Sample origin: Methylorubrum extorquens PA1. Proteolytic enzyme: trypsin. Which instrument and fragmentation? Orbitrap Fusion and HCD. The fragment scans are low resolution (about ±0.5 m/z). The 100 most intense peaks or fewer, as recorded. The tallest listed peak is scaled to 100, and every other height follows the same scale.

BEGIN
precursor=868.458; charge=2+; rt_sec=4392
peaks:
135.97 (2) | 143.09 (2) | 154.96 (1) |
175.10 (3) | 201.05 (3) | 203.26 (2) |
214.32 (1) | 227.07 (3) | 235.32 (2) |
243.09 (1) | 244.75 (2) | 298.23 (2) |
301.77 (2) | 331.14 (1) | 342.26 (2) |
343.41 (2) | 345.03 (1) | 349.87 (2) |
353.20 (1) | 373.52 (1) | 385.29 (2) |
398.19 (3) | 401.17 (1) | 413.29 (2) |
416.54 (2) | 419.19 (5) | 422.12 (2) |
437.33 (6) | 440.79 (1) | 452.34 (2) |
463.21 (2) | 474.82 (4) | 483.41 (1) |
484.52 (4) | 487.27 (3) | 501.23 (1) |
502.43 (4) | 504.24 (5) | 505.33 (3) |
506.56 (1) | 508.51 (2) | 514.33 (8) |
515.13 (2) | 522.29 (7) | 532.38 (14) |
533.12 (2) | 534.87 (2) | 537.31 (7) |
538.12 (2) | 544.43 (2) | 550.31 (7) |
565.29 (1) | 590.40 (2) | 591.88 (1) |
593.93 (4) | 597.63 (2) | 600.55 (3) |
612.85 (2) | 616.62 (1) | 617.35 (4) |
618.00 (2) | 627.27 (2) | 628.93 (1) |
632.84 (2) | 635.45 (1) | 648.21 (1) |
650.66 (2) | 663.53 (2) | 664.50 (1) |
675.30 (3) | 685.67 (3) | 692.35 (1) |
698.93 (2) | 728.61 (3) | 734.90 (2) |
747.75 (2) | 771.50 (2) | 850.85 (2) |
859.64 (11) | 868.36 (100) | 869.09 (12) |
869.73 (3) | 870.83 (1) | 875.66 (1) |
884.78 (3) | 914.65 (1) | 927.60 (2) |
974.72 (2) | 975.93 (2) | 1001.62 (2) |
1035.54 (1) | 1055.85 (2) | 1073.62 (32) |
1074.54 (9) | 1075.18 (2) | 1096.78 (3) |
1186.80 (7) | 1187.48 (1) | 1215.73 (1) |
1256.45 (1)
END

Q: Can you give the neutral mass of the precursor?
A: Result 1734.901 Da; calc: (m/z − 1.00728) × 2.

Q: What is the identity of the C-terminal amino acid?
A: Lysine [K].

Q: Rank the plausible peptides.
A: SFDSIIPTMAEQIRK
How sure: confident, 99%
Alternative assignments: none

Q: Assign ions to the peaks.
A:
1073.62: y9
532.38: b5-H2O
859.64: precursor-H2O++
1074.54: y9 M+1
550.31: b5
537.31: y9++
1186.80: y10
522.29: a5
437.33: b4
419.19: b4-H2O
593.93: y10++
235.32: b2
544.43: y4
416.54: y3
663.53: b6
635.45: a6
875.66: y7

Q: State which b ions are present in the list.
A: b2, b4, b5 and b6.

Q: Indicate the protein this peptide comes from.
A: DUF2059 domain-containing protein (KEC54_12955, A0AAX3WLF7), residues 80 to 94 (shared; other genes: 2).

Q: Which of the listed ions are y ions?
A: y3, y4, y7, y9 and y10.